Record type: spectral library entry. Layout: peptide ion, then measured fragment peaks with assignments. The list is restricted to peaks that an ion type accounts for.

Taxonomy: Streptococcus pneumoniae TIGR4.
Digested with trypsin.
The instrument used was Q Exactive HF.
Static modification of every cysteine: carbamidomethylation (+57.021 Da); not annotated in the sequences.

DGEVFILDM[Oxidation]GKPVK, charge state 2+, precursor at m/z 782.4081
(120.0814, 16) imm. F
(129.1023, 22) y1-H2O
(147.1103, 13) y1
(169.1346, 21) int PV-CO
(173.0561, 29) b2
(197.1288, 26) int PV
(302.0979, 100) b3
(343.2352, 28) y3
(401.1621, 14) b4
(611.3859, 11) y6-CH4SO
(661.3218, 12) b6
(675.3798, 13) y6
(790.4081, 17) y7
(903.5052, 23) y8
(1099.6544, 24) y10-CH4SO
(1163.6687, 14) y10
Match confidence: secure, 99%

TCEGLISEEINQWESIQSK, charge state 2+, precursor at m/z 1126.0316
(243.1066, 22) int NQ
(262.0871, 85) b2
(344.1928, 35) y3-H2O
(345.1808, 36) y3-NH3
(346.1212, 19) int SEE
(347.1015, 54) int CEG
(362.2052, 55) y3
(391.1272, 25) b3
(430.1429, 21) b4-H2O
(448.1499, 49) b4
(475.2852, 19) y4
(533.2361, 63) a5
(543.2191, 48) b5-H2O
(561.2283, 44) b5
(562.3256, 100) y5
(691.3605, 54) y6
(877.4286, 89) y7
(1119.5239, 46) y9
(1361.6954, 25) y11
(1577.7258, 84) y13
(1690.8422, 35) y14
Match confidence: secure, 99%

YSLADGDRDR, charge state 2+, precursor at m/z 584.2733
(86.0968, 47) imm. L/I
(136.0754, 79) imm. Y
(175.1196, 70) y1
(223.1083, 25) a2
(251.1014, 34) b2
(309.6517, 100) y5++
(346.1756, 23) b3-H2O
(402.6870, 11) y7++
(502.7325, 16) y9++
(716.2975, 13) y6-NH3
Match confidence: secure, 99%

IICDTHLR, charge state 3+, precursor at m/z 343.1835
(86.0970, 100) imm. L/I
(133.0431, 10) imm. C(cam)
(175.1180, 30) y1
(199.1799, 10) a2
(227.1768, 6) b2
(288.1993, 22) y2
(401.1858, 7) y6++
(425.2600, 14) y3
(526.3104, 23) y4
(641.3385, 13) y5
(801.3591, 6) y6
Match confidence: secure, 99%

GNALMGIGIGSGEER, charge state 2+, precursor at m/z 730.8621
(104.0527, 3) imm. M
(155.0449, 9) b2-NH3
(157.1335, 3) int AL-CO
(158.0926, 4) y1-NH3
(172.0716, 65) b2
(175.1189, 27) y1
(185.1290, 4) int AL
(226.0824, 4) b3-NH3
(243.1086, 95) b3
(302.1547, 6) int LMG
(304.1617, 20) y2
(328.1998, 11) a4
(339.1677, 9) b4-NH3
(356.1919, 10) b4
(470.2101, 3) b5-NH3
(490.2304, 8) y4
(527.2283, 6) b6-NH3
(544.2568, 5) b6
(577.2573, 7) y5
(617.2469, 7) y6-NH3
(747.3643, 16) y7
(786.3678, 4) y8-H2O
(787.3569, 6) y8-NH3
(804.3854, 100) y8
(917.4698, 19) y9
(957.4698, 4) y10-NH3
(974.4908, 98) y10
(1087.5159, 3) y11-H2O
(1105.5383, 57) y11
Match confidence: secure, 99%